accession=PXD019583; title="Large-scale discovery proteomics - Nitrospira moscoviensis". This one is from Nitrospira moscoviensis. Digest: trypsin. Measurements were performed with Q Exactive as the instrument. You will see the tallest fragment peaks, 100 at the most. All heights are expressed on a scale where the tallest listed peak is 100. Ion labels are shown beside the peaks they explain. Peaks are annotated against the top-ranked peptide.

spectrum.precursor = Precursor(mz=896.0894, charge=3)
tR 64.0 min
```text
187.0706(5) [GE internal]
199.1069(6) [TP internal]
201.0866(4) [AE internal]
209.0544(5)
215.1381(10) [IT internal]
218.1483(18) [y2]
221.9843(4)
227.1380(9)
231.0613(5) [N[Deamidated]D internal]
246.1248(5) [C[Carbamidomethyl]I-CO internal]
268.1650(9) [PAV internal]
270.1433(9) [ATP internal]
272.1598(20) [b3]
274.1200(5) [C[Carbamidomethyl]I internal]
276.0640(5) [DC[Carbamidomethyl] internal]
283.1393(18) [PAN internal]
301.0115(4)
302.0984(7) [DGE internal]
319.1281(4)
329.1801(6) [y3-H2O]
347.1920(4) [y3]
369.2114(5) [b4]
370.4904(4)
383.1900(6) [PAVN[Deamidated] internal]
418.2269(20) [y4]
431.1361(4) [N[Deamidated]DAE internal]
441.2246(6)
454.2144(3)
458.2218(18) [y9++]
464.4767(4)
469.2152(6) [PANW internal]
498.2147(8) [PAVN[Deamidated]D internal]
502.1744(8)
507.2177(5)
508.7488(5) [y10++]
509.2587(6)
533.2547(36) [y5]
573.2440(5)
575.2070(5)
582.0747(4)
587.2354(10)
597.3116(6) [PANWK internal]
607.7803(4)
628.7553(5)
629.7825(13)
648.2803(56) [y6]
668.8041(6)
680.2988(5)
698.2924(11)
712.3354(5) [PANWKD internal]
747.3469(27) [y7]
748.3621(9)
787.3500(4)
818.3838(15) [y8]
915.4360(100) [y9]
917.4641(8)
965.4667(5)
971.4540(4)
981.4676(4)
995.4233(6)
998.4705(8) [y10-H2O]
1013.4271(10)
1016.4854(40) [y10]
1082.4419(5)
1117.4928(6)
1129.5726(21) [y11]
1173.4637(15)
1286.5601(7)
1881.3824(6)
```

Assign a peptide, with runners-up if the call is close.
1) VATPANWKDGEDC[Carbamidomethyl]IITPAVN[Deamidated]DAEAK	99%

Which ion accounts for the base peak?
The ion y9 accounts for m/z 915.4360: the last 9 residues (PAVNDAEAK), charge 1+.

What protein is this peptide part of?
Peroxiredoxin (bcp3, A0A0K2GCR5), residues 165 to 189.

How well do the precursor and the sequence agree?
The computed m/z is 896.0937; the error is therefore -4.8 ppm.